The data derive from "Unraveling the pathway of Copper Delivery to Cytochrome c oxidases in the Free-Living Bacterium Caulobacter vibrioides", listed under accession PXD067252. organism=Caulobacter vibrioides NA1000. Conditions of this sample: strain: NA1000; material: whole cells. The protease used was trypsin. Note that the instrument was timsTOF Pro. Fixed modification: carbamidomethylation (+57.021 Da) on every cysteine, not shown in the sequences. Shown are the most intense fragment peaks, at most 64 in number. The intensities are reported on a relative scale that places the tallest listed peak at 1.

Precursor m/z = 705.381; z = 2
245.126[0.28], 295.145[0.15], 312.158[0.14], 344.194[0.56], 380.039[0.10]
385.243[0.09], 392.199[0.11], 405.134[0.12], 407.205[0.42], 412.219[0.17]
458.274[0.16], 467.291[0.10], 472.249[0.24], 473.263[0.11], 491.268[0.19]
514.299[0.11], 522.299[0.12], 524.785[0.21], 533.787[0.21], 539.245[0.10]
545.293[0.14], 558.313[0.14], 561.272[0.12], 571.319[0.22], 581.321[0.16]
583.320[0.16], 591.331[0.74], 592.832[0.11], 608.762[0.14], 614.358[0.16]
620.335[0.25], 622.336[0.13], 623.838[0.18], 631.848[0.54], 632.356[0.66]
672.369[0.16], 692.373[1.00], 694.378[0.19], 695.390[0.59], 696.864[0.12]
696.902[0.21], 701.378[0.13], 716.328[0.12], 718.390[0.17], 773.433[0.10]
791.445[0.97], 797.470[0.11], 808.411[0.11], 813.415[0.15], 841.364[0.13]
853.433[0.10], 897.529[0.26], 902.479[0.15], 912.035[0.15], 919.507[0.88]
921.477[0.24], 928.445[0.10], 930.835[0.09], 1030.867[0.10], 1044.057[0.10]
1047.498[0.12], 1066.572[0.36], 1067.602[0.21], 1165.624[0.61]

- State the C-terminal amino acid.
  R, that is, arginine.

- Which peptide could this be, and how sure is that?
  1. FPVFQVTAITMR [firm]

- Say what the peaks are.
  {"y6": 692.373, "y7": 791.445, "y8": 919.507, "y5": 591.331, "y11²⁺ M+1": 632.356, "y10": 1165.624, "b3": 344.194, "y11²⁺": 631.848, "y3": 407.205, "y9": 1066.572, "b2": 245.126, "int(PVFQV)": 571.319, "y9-H2O²⁺": 524.785, "y9²⁺": 533.787, "b4": 491.268, "b6": 718.390, "y10²⁺": 583.320, "int(PVFQVT)": 672.369, "y8-NH3": 902.479, "b6-NH3": 701.378, "parent-NH3²⁺": 696.864, "b4-H2O": 473.263, "y7-H2O": 773.433, "int(VTAI)": 385.243}

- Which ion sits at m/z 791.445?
  That's y7 at m/z 791.445, in other words the last 7 residues (VTAITMR), charge 1+.